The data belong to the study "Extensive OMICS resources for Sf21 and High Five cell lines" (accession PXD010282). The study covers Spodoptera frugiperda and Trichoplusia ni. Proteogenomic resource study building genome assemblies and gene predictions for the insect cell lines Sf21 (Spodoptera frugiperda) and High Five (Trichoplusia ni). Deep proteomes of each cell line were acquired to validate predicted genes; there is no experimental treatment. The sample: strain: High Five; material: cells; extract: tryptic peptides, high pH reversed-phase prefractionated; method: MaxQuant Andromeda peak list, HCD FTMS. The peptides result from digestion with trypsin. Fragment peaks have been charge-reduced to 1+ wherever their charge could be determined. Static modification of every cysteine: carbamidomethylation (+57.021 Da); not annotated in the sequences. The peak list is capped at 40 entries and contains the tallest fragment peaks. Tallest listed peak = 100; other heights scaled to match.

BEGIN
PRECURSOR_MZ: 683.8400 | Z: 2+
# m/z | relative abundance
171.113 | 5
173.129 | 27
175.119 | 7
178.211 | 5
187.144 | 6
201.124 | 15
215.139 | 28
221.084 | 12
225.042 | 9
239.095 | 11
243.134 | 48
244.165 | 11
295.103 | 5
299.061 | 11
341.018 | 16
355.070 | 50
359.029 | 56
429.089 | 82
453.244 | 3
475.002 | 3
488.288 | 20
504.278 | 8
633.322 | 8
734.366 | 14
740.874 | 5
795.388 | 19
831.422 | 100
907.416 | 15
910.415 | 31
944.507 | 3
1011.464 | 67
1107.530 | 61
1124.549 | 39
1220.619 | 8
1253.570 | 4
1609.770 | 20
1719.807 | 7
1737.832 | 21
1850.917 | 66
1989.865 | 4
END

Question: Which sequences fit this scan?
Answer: LEITN[Deamidated]CFPFPK
Est. probability: 99%
Other contenders: none found

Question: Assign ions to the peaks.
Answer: 1011.464 is y8, 1107.530 is y9-NH3, 243.134 is b2, 1124.549 is y9, 910.415 is y7, 215.139 is a2, 488.288 is y4, 795.388 is y6, 244.165 is y2

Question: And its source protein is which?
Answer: Eukaryotic translation initiation factor 3 subunit H (LOC126911027, A0A2H1UZY3, Spodoptera frugiperda), residues 59 to 69; the same sequence is also encoded elsewhere (other genes: 1).